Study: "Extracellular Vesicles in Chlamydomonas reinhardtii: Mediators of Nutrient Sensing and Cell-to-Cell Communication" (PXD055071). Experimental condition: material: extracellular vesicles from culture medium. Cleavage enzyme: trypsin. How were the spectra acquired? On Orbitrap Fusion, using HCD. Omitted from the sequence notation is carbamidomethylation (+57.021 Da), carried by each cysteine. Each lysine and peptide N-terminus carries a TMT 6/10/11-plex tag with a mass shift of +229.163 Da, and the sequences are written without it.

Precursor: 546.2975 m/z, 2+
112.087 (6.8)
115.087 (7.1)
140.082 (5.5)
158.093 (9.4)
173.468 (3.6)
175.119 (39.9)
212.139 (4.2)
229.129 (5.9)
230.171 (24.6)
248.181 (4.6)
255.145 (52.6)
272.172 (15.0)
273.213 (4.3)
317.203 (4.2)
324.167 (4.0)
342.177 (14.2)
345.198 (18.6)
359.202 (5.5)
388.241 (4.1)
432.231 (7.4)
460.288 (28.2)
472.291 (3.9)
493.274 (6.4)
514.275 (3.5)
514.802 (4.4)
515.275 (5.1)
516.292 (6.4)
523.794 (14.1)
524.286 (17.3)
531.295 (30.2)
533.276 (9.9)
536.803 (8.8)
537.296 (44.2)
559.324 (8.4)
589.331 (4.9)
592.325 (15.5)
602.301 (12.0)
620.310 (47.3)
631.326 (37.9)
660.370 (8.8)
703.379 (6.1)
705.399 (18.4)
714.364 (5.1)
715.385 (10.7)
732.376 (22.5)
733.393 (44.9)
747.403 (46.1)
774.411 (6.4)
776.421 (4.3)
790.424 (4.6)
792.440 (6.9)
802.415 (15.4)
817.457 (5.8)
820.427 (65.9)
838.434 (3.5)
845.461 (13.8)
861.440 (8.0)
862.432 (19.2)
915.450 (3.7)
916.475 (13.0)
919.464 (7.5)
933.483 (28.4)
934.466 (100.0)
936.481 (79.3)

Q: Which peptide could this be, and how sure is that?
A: DSTSISPR
Assignment confidence: 99%

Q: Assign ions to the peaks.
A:
- 112.087: immonium R-NH3
- 158.093: y1-NH3
- 175.119: y1
- 230.171: whole tag
- 255.145: y2-NH3
- 272.172: y2
- 317.203: a1
- 342.177: y3-NH3
- 345.198: b1
- 359.202: y3
- 432.231: b2
- 472.291: y4
- 533.276: b3
- 537.296: precursor-H2O 2+
- 559.324: y5
- 602.301: b4-H2O
- 620.310: b4
- 660.370: y6
- 705.399: a5
- 715.385: b5-H2O
- 733.393: b5
- 747.403: y7
- 802.415: b6-H2O
- 820.427: b6

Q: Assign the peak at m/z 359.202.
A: m/z 359.202 is assigned as y3, that is, the last 3 residues (SPR), charge 1+.